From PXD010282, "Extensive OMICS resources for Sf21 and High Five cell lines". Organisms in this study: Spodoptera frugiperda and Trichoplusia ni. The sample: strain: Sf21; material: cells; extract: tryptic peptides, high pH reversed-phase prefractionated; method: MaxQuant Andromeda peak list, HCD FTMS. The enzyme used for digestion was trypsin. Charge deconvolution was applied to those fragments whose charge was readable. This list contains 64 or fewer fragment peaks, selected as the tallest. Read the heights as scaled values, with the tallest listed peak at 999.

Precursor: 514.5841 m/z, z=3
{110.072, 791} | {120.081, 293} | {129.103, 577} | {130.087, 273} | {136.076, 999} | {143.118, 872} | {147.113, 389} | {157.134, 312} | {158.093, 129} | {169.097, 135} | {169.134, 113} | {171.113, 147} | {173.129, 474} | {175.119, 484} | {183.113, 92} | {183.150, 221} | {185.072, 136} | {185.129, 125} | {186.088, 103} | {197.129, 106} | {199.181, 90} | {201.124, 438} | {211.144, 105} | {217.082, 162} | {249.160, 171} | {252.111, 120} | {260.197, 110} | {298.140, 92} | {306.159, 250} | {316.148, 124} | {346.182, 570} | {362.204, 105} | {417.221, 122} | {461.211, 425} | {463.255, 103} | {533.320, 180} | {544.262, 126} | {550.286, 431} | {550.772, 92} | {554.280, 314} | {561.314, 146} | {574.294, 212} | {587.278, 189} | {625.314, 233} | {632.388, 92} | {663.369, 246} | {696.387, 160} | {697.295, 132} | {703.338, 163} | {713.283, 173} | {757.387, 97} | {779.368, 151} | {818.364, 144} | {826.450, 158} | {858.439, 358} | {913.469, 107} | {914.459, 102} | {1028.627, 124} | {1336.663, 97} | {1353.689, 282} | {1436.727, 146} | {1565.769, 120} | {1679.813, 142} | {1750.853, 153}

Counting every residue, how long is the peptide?
13 residues long.

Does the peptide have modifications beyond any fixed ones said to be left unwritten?
Yes, the following: oxidation on M5.

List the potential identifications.
LLHNM[+15.9949]VDELDNGR
Confidence: 99%
Alternative assignments: -

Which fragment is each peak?
175.119 y1 | 346.182 y3 | 461.211 y4 | 574.294 y5 | 703.338 y6 | 818.364 y7 | 625.314 b5 | 158.093 y1-NH3 | 561.314 b5-CH4SO | 199.181 a2 | 110.072 imm(H)

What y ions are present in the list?
y1, y3, y4, y5, y6 and y7.